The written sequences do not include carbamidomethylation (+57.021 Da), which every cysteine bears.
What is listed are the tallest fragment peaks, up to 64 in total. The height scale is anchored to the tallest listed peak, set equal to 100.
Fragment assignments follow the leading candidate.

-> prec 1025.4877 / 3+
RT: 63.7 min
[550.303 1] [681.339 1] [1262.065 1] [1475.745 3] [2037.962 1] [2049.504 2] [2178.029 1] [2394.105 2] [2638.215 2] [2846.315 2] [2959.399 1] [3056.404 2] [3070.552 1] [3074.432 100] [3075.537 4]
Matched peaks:
- y_13, 1475.745
- y_18, 2178.029
- y_20, 2394.105
- y_22, 2638.215
- y_24, 2846.315
- y_25, 2959.399
- b_5, 550.303
- b_6, 681.339
- precursor, 3074.432
Ranked matches:
#1 DLHALMTDSQDWWPADFGHYGPLFVR 90%
Mods: none; Chemical formula: C143H196N36O39S; Calculated mass: 3073.4181 Da; Mass error: +7.5 ppm; Cleavages seen: 7 of 25; From protein: Catalase-peroxidase (katG, A0A3M7L902)

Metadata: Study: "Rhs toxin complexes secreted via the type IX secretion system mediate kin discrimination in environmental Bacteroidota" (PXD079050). Sample species: Chryseobacterium nematophagum. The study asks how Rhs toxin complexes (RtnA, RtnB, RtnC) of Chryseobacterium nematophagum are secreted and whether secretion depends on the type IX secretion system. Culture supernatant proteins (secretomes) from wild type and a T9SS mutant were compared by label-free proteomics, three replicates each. Sample details: material: culture supernatant (secreted proteins); time: overnight culture; extract: TCA precipitation. Proteolysis was carried out with trypsin. Data acquired on timsTOF HT.